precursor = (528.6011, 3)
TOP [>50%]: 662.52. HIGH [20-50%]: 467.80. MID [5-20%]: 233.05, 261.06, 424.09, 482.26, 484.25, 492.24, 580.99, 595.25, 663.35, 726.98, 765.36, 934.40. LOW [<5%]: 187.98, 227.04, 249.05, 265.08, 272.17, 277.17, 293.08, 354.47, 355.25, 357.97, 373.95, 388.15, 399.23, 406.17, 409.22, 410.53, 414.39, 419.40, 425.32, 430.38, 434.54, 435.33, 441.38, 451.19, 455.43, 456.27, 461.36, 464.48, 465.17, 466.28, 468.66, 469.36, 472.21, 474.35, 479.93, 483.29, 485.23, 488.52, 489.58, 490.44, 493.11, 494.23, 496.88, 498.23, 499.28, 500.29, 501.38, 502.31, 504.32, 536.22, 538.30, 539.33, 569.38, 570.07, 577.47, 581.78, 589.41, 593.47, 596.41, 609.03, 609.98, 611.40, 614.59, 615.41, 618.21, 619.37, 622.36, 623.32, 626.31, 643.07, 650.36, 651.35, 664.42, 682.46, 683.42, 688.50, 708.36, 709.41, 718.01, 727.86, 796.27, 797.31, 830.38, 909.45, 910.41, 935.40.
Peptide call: MEYLLPEIGEHPR, 99%
Matched intensity: 49% | Protein match: FHA domain-containing protein (TCDM_09201, V5D6I4) | Position in protein: 654-666 | Stretches of unproven order: P6-E7, P12-R13
Identified fragments: 272.17 = y(2) | 409.22 = y(3) | 538.30 = y(4) | 595.25 = y(5) | 708.36 = y(6) | 934.40 = y(8) | 467.80 = y(8)^2 | 580.99 = y(10)^2 | 662.52 = y(11)^2 | 726.98 = y(12)^2 | 261.06 = b(2) | 424.09 = b(3) | 650.36 = b(5) | 233.05 = a(2) | 596.41 = y(5) isotope | 709.41 = y(6) isotope | 935.40 = y(8) isotope

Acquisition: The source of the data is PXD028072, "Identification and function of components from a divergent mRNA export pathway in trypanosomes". This sample is of Trypanosoma cruzi Dm28c origin. Affinity-purified proteins were run into 4–12% NuPAGE gel, silver-stained, excised and digested in-gel with trypsin; peptides were analysed by nano LC-MS/MS on C18 with an Orbitrap (data-dependent CID). Sample details: strain: Dm28c; genotype: wild type. The digesting enzyme was trypsin. MS instrument: LTQ Orbitrap XL ETD. Fragments were measured at unit resolution, so match them within 0.5 m/z.